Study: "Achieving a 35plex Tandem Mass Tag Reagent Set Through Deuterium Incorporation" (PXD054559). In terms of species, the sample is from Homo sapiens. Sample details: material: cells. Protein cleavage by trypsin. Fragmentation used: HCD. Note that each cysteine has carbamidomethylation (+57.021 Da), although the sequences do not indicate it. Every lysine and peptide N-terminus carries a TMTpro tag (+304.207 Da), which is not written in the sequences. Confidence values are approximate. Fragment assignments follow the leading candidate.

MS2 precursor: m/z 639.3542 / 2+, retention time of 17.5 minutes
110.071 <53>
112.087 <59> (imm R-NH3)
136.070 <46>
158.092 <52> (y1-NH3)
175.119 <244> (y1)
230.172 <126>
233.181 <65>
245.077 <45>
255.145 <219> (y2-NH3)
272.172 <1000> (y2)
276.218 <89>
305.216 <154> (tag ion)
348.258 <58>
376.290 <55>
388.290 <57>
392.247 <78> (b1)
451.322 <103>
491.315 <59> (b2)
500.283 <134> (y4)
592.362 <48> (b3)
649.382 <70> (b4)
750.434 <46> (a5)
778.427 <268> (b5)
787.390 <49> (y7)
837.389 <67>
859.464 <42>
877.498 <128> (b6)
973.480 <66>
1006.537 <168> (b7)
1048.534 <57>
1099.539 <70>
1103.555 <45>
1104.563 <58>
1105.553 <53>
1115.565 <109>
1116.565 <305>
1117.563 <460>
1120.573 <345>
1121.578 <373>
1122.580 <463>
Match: SVTGEVEPR (confidence 0.99)
Modifications: only the fixed ones
Calculated mass: 1276.6948 Da
Mass error: -0.7 ppm
Cleavages seen: 8 of 8
Peptide ends: one end was not made by the enzyme
Order not shown by the fragments: none